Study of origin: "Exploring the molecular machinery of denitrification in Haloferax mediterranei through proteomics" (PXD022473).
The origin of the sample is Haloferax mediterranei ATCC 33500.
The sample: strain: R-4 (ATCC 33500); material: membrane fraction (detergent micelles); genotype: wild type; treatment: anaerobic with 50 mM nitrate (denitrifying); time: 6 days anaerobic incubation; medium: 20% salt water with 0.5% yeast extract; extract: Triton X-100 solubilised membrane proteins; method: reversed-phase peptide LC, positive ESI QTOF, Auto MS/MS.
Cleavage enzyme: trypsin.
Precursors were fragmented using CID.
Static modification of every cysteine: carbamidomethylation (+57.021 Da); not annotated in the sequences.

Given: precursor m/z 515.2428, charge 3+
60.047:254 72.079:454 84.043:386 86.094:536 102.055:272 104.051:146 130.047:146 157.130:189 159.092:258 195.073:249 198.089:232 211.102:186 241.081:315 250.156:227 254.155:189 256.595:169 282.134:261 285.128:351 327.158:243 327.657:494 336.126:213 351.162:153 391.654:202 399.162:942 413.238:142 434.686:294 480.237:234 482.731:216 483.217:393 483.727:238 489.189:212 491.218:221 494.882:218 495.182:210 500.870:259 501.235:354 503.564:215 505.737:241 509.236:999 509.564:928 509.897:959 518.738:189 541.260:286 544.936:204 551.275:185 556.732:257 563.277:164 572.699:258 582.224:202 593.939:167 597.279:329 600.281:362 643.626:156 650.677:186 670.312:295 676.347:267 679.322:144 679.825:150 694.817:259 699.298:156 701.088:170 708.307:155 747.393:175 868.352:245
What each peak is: no ion series assigned
Proposed peptides: not identified
Neutral mass: 1542.707 Da